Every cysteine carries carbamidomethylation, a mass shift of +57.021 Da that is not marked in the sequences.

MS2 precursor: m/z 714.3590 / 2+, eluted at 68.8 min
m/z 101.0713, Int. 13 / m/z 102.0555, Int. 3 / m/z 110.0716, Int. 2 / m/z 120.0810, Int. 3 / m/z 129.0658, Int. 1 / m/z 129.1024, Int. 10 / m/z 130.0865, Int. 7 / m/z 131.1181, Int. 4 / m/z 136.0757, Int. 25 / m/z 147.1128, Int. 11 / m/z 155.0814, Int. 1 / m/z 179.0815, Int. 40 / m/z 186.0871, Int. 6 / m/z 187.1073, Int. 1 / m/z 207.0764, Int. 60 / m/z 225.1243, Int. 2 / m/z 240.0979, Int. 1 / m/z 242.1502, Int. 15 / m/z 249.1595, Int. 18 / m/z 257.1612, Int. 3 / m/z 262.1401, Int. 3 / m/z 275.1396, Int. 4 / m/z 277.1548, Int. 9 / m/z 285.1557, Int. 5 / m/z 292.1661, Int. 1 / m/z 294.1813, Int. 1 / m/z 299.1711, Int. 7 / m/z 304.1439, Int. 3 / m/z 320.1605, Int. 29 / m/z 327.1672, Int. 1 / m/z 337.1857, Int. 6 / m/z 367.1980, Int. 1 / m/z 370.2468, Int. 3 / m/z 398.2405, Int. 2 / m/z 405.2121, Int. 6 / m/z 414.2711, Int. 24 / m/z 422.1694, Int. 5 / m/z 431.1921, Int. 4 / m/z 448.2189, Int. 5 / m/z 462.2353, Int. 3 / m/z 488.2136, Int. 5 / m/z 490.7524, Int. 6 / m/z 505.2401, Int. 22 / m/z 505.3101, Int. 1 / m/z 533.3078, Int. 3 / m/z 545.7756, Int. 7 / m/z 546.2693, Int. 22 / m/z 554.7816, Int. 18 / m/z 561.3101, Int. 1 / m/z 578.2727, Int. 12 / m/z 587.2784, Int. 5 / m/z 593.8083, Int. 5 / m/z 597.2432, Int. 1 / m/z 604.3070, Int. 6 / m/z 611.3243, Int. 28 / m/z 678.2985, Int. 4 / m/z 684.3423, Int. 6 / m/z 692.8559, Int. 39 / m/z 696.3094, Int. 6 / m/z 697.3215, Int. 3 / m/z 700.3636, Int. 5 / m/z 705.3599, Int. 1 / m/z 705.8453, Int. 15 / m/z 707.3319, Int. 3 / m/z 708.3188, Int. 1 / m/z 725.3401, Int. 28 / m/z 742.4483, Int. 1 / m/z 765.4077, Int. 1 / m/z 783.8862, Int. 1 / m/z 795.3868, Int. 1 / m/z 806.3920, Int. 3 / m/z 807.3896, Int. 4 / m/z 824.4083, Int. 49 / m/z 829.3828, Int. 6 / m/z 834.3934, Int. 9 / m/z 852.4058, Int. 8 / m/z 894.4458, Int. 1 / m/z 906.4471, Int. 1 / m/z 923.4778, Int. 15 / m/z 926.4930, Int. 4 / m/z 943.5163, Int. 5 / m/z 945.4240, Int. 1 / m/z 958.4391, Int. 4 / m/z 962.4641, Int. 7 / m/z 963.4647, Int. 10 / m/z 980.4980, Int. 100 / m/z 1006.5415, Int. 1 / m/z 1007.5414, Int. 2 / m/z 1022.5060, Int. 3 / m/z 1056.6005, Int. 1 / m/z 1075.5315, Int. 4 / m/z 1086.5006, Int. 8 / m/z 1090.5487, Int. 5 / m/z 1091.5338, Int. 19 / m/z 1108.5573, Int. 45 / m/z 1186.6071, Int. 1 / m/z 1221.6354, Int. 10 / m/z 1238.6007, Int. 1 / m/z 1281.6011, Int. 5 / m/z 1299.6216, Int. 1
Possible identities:
1. [+43.0058]-YLQGVVFRCDK - almost certain, 99%
Modifications: carbamylation on the N-terminus
Calculated mass: 1426.7027 Da
Precursor mass error: +0.5 ppm
Intensity explained: 73%
Protein: Zinc finger protein 462 (ZNF462, Q96JM2)
Annotation: 101.0713 [Q immonium] | 120.0810 [F immonium] | 129.1024 [y(1)-H2O] | 130.0865 [y(1)-NH3] | 136.0757 [Y immonium] | 147.1128 [y(1)] | 179.0815 [a(1)] | 186.0871 [internal QG] | 207.0764 [b(1)] | 242.1502 [internal LQ] | 262.1401 [y(2)] | 285.1557 [internal QGV] | 292.1661 [a(2)] | 299.1711 [internal LQG] | 320.1605 [b(2)] | 398.2405 [internal LQGV] | 422.1694 [y(3)] | 431.1921 [b(3)-NH3] | 448.2189 [b(3)] | 488.2136 [b(4)-NH3] | 490.7524 [y(8)^2+] | 505.2401 [b(4)] | 545.7756 [y(9)-H2O^2+] | 546.2693 [y(9)-NH3^2+] | 554.7816 [y(9)^2+] | 578.2727 [y(4)] | 587.2784 [b(5)-NH3] | 604.3070 [b(5)] | 611.3243 [y(10)^2+] | 705.3599 [precursor-H2O^2+] | 705.8453 [precursor-NH3^2+] | 707.3319 [y(5)-H2O] | 708.3188 [y(5)-NH3] | 725.3401 [y(5)] | 806.3920 [y(6)-H2O] | 824.4083 [y(6)] | 906.4471 [y(7)-NH3] | 923.4778 [y(7)] | 963.4647 [y(8)-NH3] | 980.4980 [y(8)] | 1006.5415 [b(8)] | 1090.5487 [y(9)-H2O] | 1091.5338 [y(9)-NH3] | 1108.5573 [y(9)] | 1221.6354 [y(10)] | 1281.6011 [b(10)]
Likely also present: M[+15.9949]RPWLEEQINSNTIPGLK [z=3] - 304.1439 [b(2)] | 414.2711 [y(4)] | 700.3636 [b(5)] | 742.4483 [y(7)] | 943.5163 [y(9)] | 958.4391 [b(7)] | 1056.6005 [y(10)] | 1086.5006 [b(8)]

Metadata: The sample under study is from Homo sapiens. The sample was digested using trypsin. Fragmentation type: HCD.